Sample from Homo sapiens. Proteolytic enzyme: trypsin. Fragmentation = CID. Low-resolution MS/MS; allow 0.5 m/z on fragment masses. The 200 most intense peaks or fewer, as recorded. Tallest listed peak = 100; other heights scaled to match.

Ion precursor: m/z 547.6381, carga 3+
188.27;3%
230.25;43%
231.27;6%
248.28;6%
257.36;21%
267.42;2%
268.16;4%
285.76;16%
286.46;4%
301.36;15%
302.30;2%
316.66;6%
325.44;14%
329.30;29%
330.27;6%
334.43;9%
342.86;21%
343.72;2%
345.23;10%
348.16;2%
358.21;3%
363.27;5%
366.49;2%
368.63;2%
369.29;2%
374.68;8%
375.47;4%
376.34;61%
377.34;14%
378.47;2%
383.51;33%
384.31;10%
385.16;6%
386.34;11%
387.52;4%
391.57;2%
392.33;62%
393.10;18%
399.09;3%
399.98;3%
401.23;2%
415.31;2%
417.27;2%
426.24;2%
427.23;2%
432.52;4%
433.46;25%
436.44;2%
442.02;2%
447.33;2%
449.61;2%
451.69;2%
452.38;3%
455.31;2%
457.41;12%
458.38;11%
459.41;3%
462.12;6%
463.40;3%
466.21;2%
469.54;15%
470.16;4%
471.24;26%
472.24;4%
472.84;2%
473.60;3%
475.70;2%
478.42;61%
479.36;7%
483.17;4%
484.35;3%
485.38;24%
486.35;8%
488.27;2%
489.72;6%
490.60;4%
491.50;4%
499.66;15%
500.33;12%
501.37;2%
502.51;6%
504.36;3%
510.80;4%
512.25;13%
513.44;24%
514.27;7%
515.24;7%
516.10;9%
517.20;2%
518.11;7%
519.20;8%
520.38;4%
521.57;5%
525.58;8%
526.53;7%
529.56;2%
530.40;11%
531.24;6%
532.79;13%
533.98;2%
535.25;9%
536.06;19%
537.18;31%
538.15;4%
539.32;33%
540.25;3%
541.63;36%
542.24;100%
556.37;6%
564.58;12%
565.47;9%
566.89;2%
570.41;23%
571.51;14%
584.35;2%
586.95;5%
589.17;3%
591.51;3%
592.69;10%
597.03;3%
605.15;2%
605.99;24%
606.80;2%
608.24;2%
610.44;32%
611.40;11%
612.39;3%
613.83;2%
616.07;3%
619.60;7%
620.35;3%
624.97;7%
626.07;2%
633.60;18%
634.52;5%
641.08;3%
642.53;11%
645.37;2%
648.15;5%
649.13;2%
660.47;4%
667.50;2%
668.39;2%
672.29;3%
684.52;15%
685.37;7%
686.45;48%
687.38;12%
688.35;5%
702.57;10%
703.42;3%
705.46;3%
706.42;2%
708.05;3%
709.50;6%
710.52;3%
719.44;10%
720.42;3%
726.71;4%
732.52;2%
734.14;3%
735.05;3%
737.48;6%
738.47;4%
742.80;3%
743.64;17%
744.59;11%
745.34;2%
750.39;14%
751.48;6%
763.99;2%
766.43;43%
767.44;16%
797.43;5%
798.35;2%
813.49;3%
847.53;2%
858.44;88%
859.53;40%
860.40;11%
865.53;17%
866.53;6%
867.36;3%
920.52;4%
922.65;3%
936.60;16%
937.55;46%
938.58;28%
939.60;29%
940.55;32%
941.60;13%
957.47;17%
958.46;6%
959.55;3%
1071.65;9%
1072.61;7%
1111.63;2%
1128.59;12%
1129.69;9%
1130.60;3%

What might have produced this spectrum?
[TMT6plex]-VELDGDVNGHK[TMT6plex]
Reliability: 99%
Other candidates: none in contention

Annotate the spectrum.
y2(2+) at 257.36, y3(2+) at 285.76, a1 at 301.36, b1 at 329.30, y4(2+) at 342.86, y1 at 376.34, y1 iso1 at 377.34, y5(2+) at 392.33, y7(2+) at 478.42, y2 at 513.44, y2 iso1 at 514.27, y8(2+) at 536.06, prec-H2O(3+) at 541.63, y3 at 570.41, y9(2+) at 592.69, b10(2+) at 633.60, y4 at 684.52, y4 iso1 at 685.37, b4 at 686.45, b4 iso1 at 687.38, b6 at 858.44, b6 iso1 at 859.53, b7-H2O at 939.60, b7 at 957.47, b7 iso1 at 958.46, b8 at 1071.65, b8 iso1 at 1072.61, b9 at 1128.59, b9 iso1 at 1129.69